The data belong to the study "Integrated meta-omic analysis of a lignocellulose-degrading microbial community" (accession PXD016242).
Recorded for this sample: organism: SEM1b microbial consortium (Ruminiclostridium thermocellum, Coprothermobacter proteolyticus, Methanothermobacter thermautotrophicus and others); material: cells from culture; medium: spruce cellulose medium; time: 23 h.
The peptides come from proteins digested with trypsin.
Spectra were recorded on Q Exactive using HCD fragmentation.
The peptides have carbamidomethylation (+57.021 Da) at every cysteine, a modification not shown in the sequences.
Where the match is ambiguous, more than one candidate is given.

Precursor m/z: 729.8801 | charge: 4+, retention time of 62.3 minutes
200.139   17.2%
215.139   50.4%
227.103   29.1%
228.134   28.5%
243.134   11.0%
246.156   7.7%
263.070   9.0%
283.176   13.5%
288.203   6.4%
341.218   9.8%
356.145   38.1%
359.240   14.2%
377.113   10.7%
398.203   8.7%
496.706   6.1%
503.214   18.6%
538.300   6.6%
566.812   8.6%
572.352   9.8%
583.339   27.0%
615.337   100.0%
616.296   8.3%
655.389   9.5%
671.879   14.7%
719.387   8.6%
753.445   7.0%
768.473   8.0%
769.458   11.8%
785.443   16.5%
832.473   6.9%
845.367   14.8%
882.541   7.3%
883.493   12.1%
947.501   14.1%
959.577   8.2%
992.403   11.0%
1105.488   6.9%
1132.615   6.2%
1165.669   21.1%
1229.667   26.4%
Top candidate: ELPEEFLNDM[Oxidation]ILNLPGKDIM[Oxidation]NVLAR
Match confidence: 99%
Modified residues: oxidation on M10 and oxidation on M20 | Theoretical neutral mass: 2915.4773 Da | Error: +4.8 ppm | Share of listed intensity explained: 87% | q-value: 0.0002 | Source protein: Citrate synthase (Cthe_3027, A3DJU4) | Organism: Acetivibrio thermocellus | Precursor neutral mass: 2915.491 Da
Fragment annotation:
int LN-CO 200.139
a2 215.139
int PE 227.103
int LN 228.134
b2 243.134
y2 246.156
int DM[Oxidation] 263.070
int PGK 283.176
int ILN 341.218
int PEE 356.145
y3 359.240
int NDM[Oxidation] 377.113
int PGKD 398.203
int PEEF 503.214
y9(2+) 538.300
y10(2+) 566.812
y5 572.352
y11-CH4SO(2+) 583.339
y11(2+) 615.337
int PEEFL 616.296
y6-CH4SO 655.389
y12(2+) 671.879
y6 719.387
y14-CH4SO(2+) 753.445
y7-CH4SO 768.473
y14(2+) 785.443
y7 832.473
y8 947.501
y10 1132.615
y11-CH4SO 1165.669
y11 1229.667